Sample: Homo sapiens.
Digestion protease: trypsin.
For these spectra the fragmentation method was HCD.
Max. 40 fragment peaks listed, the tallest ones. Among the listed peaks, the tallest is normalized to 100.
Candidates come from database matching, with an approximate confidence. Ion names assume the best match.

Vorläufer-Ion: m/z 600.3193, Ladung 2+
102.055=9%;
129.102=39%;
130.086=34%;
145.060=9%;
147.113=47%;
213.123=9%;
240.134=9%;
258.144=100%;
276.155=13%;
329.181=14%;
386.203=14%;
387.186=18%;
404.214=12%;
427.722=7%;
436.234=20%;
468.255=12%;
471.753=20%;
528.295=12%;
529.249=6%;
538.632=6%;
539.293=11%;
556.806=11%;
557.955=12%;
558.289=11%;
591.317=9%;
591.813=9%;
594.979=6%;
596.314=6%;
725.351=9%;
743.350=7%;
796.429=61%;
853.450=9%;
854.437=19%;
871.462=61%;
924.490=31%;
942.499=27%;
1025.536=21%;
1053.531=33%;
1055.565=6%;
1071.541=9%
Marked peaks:
| m/z | ion |
|---|---|
| 102.055 | imm(E) |
| 129.102 | y1-H2O |
| 130.086 | y1-NH3 |
| 145.060 | b2 |
| 147.113 | y1 |
| 240.134 | b3-H2O |
| 258.144 | b3 |
| 276.155 | y2 |
| 329.181 | b4 |
| 386.203 | y3-H2O |
| 387.186 | y3-NH3 |
| 404.214 | y3 |
| 427.722 | y7-NH3^2+ |
| 436.234 | y7^2+ |
| 468.255 | int. PRVD |
| 471.753 | y8^2+ |
| 528.295 | y9^2+ |
| 556.806 | y10^2+ |
| 591.317 | parent-H2O^2+ |
| 591.813 | parent-NH3^2+ |
| 596.314 | int. PRVDQ |
| 725.351 | int. PRVDQE |
| 796.429 | b8 |
| 853.450 | y7-H2O |
| 854.437 | y7-NH3 |
| 871.462 | y7 |
| 924.490 | b9 |
| 942.499 | y8 |
| 1025.536 | a10 |
| 1053.531 | b10 |
Candidate sequences:
  SGLAPRVDQEK - good
PTMs: none; Elemental formula: C50H86N16O18; Monoisotopic mass: 1198.6306 Da; Precursor mass error: -5.5 ppm; Explained intensity: 89%; Protein match: Peroxisomal membrane protein 11B (PEX11B, O96011); Position in protein: 108-118; Order taken from the database: P5-D8